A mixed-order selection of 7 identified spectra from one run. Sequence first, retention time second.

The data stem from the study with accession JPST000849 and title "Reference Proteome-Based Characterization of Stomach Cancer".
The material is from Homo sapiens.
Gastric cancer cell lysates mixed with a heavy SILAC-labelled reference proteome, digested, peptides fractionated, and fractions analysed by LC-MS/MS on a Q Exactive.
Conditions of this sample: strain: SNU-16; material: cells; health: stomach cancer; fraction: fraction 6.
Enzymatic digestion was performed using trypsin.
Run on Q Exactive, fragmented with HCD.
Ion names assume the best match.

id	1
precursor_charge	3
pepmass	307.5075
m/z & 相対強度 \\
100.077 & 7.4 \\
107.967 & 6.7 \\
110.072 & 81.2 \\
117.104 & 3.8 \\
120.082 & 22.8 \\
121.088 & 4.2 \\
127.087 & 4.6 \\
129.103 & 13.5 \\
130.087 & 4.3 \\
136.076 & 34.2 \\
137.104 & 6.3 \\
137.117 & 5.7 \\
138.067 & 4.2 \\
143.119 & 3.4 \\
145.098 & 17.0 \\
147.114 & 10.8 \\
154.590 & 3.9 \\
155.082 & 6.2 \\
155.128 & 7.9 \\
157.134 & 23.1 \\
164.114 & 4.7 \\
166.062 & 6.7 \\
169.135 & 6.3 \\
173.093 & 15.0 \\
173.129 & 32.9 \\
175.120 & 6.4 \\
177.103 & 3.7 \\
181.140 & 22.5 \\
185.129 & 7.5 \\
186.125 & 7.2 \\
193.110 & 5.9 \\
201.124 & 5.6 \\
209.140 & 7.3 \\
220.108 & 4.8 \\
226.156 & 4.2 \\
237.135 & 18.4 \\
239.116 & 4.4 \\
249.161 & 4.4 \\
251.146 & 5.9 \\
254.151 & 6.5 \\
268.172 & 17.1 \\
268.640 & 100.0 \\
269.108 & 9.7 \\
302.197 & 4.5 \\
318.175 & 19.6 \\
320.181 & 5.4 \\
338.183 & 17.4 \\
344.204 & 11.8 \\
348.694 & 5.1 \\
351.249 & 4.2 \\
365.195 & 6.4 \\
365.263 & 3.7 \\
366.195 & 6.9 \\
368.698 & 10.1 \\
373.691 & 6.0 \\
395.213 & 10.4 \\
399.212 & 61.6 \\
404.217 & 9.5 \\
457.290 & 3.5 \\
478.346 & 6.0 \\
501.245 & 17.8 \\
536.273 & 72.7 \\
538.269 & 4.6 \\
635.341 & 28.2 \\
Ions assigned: 181.14 [y1 +R[Label:13C(6)]] | 268.17 [y2 +S] | 399.21 [y3 +M] | 536.27 [y4 +H] | 268.64 [y4^2+] | 635.34 [y5 +V] | 318.18 [y5^2+] | 368.70 [y6^2+ +T] | 404.22 [y7^2+ +A] | 185.13 [b2 +LA] | 164.11 [y1-NH3] | 251.15 [y2-NH3] | 395.21 [y7-H2O^2+] | 157.13 [a2] | 145.10 [internal AT-CO] | 155.08 [internal AT-H2O] | 173.09 [internal AT] | 173.13 [internal TV-CO] | 201.12 [internal TV] | 209.14 [internal VH-CO] | 237.14 [internal VH] | 269.11 [internal HM] | 338.18 [internal TVH] | 110.07 [Imm-H]
Candidate peptides: {"LATVHMSR[Label:13C(6)]": 0.99}
Elution time: 16.5 minutes

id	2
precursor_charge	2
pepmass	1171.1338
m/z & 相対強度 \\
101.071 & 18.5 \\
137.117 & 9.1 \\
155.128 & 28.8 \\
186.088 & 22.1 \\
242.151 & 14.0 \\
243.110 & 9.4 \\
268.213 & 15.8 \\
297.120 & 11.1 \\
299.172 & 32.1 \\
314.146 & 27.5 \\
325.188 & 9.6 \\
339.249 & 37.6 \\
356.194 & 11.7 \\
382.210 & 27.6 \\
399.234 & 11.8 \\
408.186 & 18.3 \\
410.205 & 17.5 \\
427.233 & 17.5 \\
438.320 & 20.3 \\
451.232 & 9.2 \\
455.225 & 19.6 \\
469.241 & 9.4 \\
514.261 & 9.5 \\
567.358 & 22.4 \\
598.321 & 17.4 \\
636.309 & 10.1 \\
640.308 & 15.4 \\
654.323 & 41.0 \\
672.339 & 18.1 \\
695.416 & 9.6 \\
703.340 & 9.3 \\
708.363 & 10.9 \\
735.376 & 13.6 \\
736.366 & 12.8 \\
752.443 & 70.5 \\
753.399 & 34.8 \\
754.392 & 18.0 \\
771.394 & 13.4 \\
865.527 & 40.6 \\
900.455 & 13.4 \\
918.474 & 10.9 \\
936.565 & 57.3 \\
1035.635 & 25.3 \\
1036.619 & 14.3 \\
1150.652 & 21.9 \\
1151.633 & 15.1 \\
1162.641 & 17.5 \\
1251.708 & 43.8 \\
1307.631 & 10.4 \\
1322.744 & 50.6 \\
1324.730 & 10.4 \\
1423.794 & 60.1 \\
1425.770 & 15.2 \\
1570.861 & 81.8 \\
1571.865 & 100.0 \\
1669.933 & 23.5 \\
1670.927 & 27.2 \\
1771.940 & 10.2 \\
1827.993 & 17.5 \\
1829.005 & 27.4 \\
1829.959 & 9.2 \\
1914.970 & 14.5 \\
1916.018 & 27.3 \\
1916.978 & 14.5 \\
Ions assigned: 155.13 [y1 +K[Label:13C(6)15N(2)]] | 268.21 [y2 +I] | 339.25 [y3 +A] | 438.32 [y4 +V] | 567.36 [y5 +E] | 695.42 [y6 +Q] | 752.44 [y7 +G] | 865.53 [y8 +L] | 936.57 [y9 +A] | 1035.64 [y10 +V] | 1150.65 [y11 +D] | 1251.71 [y12 +T] | 1322.74 [y13 +A] | 1423.79 [y14 +T] | 1570.86 [y15 +F] | 1669.93 [y16 +V] | 1827.99 [y18 +GT] | 299.17 [b3 +IGQ] | 356.19 [b4 +G] | 427.23 [b5 +A] | 514.26 [b6 +S] | 672.34 [b8 +GT] | 771.39 [b9 +V] | 918.47 [b10 +F] | 137.12 [y1-H2O] | 410.21 [b5-NH3] | 654.32 [b8-H2O] | 753.40 [b9-H2O] | 900.46 [b10-H2O] | 399.23 [a5] | 186.09 [internal GQ] | 242.15 [internal ALG] | 243.11 [internal GQG] | 314.15 [internal GQGA] | 101.07 [Imm-Q] | 1571.87 [y15 M+1] | 1670.93 [y16 M+1] | 1829.01 [y18 M+1]
Candidate peptides: {"IGQGASGTVFTATDVALGQEVAIK[Label:13C(6)15N(2)]": 0.99}
Elution time: 90.4 minutes

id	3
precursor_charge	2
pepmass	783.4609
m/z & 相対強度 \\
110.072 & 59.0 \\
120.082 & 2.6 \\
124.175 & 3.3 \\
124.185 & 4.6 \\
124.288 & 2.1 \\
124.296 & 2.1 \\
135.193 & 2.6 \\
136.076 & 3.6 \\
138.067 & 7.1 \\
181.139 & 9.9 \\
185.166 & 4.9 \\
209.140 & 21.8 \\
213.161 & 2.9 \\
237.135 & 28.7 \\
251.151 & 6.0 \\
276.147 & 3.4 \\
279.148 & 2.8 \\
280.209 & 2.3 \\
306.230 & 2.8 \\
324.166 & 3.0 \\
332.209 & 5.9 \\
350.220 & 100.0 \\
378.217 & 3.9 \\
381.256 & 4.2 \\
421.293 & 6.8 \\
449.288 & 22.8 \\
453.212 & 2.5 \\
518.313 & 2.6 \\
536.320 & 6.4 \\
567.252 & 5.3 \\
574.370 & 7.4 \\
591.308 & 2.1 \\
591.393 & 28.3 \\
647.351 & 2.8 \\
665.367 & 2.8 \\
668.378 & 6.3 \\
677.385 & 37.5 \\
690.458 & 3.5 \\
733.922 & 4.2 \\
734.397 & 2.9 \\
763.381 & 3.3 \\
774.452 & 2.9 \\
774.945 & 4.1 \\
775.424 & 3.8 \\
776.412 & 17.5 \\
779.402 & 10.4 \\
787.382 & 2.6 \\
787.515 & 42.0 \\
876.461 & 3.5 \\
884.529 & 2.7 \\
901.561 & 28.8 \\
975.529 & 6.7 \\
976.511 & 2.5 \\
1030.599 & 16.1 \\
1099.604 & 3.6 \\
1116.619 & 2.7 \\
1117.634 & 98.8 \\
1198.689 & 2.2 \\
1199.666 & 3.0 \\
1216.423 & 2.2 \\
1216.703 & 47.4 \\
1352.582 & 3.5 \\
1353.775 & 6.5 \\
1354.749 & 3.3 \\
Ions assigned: 181.14 [y1 +R[Label:13C(6)]] | 280.21 [y2 +V] | 381.26 [y3 +T] | 591.39 [y5 +PL] | 690.46 [y6 +V] | 787.52 [y7 +P] | 901.56 [y8 +N] | 1030.60 [y9 +E] | 1117.63 [y10 +S] | 1216.70 [y11 +V] | 677.39 [y12^2+ +H] | 733.92 [y13^2+ +L] | 213.16 [b2 +VL] | 350.22 [b3 +H] | 449.29 [b4 +V] | 536.32 [b5 +S] | 665.37 [b6 +E] | 779.40 [b7 +N] | 876.46 [b8 +P] | 975.53 [b9 +V] | 574.37 [y5-NH3] | 884.53 [y8-NH3] | 1198.69 [y11-H2O] | 1199.67 [y11-NH3] | 668.38 [y12-H2O^2+] | 332.21 [b3-H2O] | 518.31 [b5-H2O] | 647.35 [b6-H2O] | 185.17 [a2] | 421.29 [a4] | 774.45 [p-H2O^2+] | 774.95 [p-NH3^2+] | 209.14 [internal HV-CO] | 237.14 [internal HV] | 251.15 [internal LH] | 324.17 [internal HVS] | 453.21 [internal HVSE] | 110.07 [Imm-H]
Candidate peptides: {"VLHVSENPVPLTVR[Label:13C(6)]": 0.99}
Elution time: 63.3 minutes

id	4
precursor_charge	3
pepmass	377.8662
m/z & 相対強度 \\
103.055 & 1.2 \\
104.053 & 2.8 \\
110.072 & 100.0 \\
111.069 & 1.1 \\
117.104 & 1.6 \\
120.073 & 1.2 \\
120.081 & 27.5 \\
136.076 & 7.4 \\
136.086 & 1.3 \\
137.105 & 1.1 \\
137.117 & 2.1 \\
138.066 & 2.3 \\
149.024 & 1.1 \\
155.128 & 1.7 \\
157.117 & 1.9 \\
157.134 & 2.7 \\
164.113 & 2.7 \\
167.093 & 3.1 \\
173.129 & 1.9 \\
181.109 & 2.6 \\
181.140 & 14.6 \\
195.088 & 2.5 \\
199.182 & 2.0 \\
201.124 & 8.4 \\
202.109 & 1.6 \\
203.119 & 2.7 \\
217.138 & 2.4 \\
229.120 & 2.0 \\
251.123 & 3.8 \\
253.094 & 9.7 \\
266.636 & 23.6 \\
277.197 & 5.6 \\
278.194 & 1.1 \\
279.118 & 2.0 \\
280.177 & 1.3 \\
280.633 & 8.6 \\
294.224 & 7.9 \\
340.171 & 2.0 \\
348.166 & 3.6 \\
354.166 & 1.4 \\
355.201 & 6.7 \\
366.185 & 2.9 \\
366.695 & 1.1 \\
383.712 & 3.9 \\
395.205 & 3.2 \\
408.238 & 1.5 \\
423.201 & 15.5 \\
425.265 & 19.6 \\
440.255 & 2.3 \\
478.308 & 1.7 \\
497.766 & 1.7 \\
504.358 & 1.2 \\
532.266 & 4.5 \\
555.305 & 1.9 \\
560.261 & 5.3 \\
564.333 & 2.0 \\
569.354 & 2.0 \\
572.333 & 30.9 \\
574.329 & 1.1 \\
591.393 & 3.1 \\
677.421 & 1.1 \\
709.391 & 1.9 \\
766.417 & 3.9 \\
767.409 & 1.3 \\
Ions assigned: 181.14 [y1 +R[Label:13C(6)]] | 294.22 [y2 +L] | 425.27 [y3 +M] | 572.33 [y4 +F] | 709.39 [y5 +H] | 355.20 [y5^2+] | 766.42 [y6 +G] | 383.71 [y6^2+] | 440.26 [y7^2+ +L] | 497.77 [y8^2+ +D] | 253.09 [b2 +HD] | 423.20 [b4 +LG] | 560.26 [b5 +H] | 280.63 [b5^2+] | 354.17 [b6^2+ +F] | 164.11 [y1-NH3] | 277.20 [y2-NH3] | 408.24 [y3-NH3] | 555.31 [y4-NH3] | 348.17 [b3-H2O] | 395.21 [a4] | 532.27 [a5] | 167.09 [internal GH-CO] | 195.09 [internal GH] | 201.12 [internal DL-CO] | 229.12 [internal DL] | 251.12 [internal FM-CO] | 279.12 [internal FM] | 104.05 [Imm-M] | 110.07 [Imm-H] | 120.08 [Imm-F]
Candidate peptides: {"HDLGHFMLR[Label:13C(6)]": 0.99}
Elution time: 48.3 minutes

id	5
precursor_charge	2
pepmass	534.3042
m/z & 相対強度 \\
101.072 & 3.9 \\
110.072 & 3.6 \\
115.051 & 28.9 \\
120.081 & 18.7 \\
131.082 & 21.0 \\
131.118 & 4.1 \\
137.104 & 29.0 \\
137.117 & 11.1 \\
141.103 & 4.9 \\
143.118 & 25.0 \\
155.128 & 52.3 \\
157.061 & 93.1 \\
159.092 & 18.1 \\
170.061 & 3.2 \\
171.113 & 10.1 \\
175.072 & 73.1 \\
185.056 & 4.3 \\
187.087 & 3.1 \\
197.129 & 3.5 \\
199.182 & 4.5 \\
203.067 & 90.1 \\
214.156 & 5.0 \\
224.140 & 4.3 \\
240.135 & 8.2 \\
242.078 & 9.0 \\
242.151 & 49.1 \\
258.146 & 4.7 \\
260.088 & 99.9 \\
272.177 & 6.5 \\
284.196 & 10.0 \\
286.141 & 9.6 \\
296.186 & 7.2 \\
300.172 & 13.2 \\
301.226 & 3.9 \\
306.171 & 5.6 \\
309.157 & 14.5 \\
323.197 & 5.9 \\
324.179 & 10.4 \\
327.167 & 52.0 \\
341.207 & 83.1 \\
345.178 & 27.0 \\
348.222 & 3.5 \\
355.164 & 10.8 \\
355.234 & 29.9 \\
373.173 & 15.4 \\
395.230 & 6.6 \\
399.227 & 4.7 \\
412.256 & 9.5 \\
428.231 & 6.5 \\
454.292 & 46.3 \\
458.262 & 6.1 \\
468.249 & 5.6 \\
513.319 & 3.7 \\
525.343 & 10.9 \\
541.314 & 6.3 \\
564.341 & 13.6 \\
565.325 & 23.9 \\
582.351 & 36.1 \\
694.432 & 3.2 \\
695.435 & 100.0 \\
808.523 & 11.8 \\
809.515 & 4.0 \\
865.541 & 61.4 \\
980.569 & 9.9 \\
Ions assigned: 155.13 [y1 +K[Label:13C(6)15N(2)]] | 341.21 [y2 +W] | 454.29 [y3 +L] | 582.35 [y4 +Q] | 695.44 [y5 +L] | 348.22 [y5^2+] | 808.52 [y6 +L] | 865.54 [y7 +G] | 980.57 [y8 +D] | 203.07 [b2 +SD] | 260.09 [b3 +G] | 373.17 [b4 +L] | 137.12 [y1-H2O] | 323.20 [y2-H2O] | 324.18 [y2-NH3] | 564.34 [y4-H2O] | 565.33 [y4-NH3] | 185.06 [b2-H2O] | 242.08 [b3-H2O] | 355.16 [b4-H2O] | 468.25 [b5-H2O] | 175.07 [a2] | 345.18 [a4] | 143.12 [internal GL-CO] | 171.11 [internal GL] | 214.16 [internal LQ-CO] | 242.15 [internal LQ] | 272.18 [internal LW-CO] | 284.20 [internal GLL] | 286.14 [internal DGL] | 300.17 [internal LW] | 355.23 [internal LLQ] | 399.23 [internal DGLL] | 412.26 [internal GLLQ] | 428.23 [internal QLW] | 541.31 [internal LQLW] | 101.07 [Imm-Q] | 159.09 [Imm-W]
Candidate peptides: {"SDGLLQLWK[Label:13C(6)15N(2)]": 0.99}
Elution time: 88.7 minutes

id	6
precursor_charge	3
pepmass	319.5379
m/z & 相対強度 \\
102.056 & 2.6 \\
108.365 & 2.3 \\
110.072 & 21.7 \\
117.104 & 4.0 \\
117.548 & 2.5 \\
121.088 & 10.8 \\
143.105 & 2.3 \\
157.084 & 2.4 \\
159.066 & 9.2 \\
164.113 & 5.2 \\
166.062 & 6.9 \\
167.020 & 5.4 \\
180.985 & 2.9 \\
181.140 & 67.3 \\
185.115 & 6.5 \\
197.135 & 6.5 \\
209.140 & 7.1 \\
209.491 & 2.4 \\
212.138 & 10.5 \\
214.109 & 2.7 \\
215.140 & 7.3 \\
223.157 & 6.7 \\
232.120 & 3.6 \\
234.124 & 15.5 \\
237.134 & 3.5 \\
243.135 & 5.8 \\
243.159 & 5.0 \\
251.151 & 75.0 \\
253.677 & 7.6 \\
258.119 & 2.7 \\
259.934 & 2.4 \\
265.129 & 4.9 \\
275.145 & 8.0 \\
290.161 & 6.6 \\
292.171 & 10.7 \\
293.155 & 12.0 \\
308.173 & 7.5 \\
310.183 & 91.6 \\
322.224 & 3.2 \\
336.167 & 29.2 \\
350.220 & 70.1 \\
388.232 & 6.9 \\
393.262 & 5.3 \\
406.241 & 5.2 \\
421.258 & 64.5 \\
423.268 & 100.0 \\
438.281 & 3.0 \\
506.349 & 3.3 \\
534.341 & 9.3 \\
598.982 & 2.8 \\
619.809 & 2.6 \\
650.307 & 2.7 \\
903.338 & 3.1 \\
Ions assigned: 181.14 [y1 +R[Label:13C(6)]] | 310.18 [y2 +E] | 423.27 [y3 +L] | 212.14 [y3^2+] | 251.15 [b2 +LH] | 350.22 [b3 +V] | 421.26 [b4 +A] | 534.34 [b5 +I] | 164.11 [y1-NH3] | 292.17 [y2-H2O] | 293.16 [y2-NH3] | 406.24 [y3-NH3] | 223.16 [a2] | 322.22 [a3] | 393.26 [a4] | 506.35 [a5] | 209.14 [internal HV-CO] | 215.14 [internal LE-CO] | 237.13 [internal HV] | 243.14 [internal LE] | 308.17 [internal HVA] | 102.06 [Imm-E] | 110.07 [Imm-H]
Candidate peptides: {"LHVAILER[Label:13C(6)]": 0.99}
Elution time: 49.3 minutes

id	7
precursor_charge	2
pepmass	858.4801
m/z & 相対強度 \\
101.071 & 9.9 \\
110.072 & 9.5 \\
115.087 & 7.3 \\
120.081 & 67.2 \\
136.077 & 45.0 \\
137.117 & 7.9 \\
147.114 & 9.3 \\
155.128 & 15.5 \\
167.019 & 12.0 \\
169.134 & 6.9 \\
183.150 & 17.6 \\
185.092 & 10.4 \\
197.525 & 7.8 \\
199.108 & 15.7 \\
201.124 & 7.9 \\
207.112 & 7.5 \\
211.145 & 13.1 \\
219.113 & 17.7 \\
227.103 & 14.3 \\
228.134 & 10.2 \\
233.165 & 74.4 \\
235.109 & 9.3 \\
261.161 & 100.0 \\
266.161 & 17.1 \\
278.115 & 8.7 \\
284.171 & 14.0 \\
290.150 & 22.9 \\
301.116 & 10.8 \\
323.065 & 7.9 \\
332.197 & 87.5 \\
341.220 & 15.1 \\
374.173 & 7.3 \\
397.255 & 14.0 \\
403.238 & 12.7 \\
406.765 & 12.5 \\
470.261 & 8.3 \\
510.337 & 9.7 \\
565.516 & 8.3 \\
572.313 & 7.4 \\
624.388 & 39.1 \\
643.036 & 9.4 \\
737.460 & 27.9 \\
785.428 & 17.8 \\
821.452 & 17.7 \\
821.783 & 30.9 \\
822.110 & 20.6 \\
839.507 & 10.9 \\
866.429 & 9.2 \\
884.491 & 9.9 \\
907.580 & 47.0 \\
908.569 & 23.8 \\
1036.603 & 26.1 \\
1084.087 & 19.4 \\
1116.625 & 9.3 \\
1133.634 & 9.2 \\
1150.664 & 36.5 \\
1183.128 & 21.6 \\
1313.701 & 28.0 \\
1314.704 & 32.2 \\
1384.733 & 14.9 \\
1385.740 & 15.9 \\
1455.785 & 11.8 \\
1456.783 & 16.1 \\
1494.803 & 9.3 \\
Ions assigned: 155.13 [y1 +K[Label:13C(6)15N(2)]] | 284.17 [y2 +E] | 397.26 [y3 +L] | 510.34 [y4 +L] | 624.39 [y5 +N] | 737.46 [y6 +I] | 907.58 [y8 +GI] | 1036.60 [y9 +E] | 1150.66 [y10 +N] | 1313.70 [y11 +Y] | 1384.73 [y12 +A] | 1455.79 [y13 +A] | 261.16 [b2 +LF] | 332.20 [b3 +A] | 403.24 [b4 +A] | 137.12 [y1-H2O] | 266.16 [y2-H2O] | 1133.63 [y10-NH3] | 233.17 [a2] | 207.11 [internal AY-CO] | 219.11 [internal FA] | 228.13 [internal IN] | 235.11 [internal AY] | 278.12 [internal YN] | 290.15 [internal FAA] | 301.12 [internal NEG] | 341.22 [internal IIN] | 470.26 [internal NLLE] | 120.08 [Imm-F] | 136.08 [Imm-Y] | 1314.70 [y11 M+1] | 1385.74 [y12 M+1] | 1456.78 [y13 M+1]
Candidate peptides: {"LFAAYNEGIINLLEK[Label:13C(6)15N(2)]": 0.99}
Elution time: 95.7 minutes